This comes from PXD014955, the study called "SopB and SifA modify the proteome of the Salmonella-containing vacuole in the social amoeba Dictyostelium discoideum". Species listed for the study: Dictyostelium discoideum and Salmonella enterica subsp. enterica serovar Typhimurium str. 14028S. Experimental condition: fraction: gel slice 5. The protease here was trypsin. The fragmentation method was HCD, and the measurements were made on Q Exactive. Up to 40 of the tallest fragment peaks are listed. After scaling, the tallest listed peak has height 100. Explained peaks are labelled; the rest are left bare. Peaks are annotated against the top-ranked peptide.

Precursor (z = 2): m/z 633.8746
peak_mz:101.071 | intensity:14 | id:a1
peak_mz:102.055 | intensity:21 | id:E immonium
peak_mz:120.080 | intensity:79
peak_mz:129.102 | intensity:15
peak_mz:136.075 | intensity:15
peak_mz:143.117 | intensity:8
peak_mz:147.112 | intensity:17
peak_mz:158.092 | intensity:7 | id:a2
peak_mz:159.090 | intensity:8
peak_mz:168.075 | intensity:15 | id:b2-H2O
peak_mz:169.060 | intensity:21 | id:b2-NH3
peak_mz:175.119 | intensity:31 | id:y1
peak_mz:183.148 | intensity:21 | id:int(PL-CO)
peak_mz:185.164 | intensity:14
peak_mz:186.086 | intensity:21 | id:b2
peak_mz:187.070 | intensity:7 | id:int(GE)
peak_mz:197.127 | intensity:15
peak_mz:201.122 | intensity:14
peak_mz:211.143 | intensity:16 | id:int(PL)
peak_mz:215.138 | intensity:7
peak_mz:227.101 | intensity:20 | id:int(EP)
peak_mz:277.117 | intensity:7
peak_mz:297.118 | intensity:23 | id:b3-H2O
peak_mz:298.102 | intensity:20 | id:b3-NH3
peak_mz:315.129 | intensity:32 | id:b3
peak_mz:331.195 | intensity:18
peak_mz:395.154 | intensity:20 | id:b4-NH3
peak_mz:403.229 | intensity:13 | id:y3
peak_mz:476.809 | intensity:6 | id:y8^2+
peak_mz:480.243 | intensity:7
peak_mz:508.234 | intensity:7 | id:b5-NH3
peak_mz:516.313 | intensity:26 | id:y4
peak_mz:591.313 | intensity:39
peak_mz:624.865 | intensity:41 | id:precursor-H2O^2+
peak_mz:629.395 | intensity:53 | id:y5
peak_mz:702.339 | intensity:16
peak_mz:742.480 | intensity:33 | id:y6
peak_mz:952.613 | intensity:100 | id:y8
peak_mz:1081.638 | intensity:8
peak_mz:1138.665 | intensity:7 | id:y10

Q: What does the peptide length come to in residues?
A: 11 amino acid residues.

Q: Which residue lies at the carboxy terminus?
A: Arginine, written R.

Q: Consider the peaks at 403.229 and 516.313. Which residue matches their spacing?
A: The residue matching the gap of 113.084 is leucine or isoleucine (L/I), residue mass 113.084.

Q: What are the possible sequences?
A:
#1 QGEPLLLILDR, 99%